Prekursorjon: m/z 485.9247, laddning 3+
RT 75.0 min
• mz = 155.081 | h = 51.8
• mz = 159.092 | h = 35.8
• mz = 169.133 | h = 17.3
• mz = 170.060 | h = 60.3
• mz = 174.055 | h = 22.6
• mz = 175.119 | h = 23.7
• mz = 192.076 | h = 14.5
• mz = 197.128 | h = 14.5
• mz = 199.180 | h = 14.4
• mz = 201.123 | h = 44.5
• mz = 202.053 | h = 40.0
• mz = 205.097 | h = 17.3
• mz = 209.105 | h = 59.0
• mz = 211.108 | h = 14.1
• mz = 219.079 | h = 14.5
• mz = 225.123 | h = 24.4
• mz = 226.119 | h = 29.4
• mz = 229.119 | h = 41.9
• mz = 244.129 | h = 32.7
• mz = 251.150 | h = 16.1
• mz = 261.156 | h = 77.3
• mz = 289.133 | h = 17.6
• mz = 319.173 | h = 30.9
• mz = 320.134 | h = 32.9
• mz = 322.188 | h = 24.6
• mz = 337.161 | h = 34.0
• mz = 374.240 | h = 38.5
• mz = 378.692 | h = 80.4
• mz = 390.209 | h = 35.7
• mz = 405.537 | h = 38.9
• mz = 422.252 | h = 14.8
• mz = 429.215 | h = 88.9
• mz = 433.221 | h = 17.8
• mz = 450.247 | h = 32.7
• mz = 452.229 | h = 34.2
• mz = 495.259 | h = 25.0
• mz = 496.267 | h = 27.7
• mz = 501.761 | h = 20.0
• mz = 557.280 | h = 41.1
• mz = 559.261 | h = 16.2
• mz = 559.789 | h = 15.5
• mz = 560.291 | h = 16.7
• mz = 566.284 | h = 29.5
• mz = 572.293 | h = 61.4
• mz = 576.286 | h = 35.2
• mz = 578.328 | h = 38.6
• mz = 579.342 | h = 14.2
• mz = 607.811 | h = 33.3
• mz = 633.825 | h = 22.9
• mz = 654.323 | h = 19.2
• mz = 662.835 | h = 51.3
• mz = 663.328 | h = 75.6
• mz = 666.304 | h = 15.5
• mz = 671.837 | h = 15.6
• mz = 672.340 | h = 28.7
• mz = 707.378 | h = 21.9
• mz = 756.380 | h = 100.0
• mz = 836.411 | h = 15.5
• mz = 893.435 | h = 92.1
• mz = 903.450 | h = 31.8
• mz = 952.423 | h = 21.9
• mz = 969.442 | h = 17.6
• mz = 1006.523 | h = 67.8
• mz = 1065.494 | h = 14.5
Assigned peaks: 225.123 [b2-NH3], 244.129 [y2-NH3], 261.156 [y2], 322.188 [internal AHL], 337.161 [internal QAH], 374.240 [y3], 422.252 [a4], 433.221 [b4-NH3], 450.247 [b4], 572.293 [y10++], 578.328 [y5], 607.811 [y11++], 662.835 [y12-H2O++], 663.328 [y12-NH3++], 671.837 [y12++], 707.378 [y6], 836.411 [y7], 893.435 [y8], 1006.523 [y9], 1065.494 [b10-NH3]
Best hit: IQAHLGEEGFLNK
Match probability: 99%
Molecular formula: C65H102N18O20 | Mass error: +0.3 ppm | Backbone bonds with an ion: 10 of 12 | Protein: 8-oxoguanine DNA glycosylase/AP lyase (ogg, O66612) | Residues: 71-83 | Stretches of unproven order: G9-F10, N12-K13

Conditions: The analysed material came from Aquifex aeolicus. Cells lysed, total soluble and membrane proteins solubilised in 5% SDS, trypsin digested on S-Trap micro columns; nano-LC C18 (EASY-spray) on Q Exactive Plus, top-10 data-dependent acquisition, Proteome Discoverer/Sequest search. Sample details: strain: VF5; material: cells; medium: SME mineral medium with H2/CO2 and thiosulfate; time: late exponential phase; extract: soluble fraction. The digestion used trypsin. The experiment used HCD for fragmentation.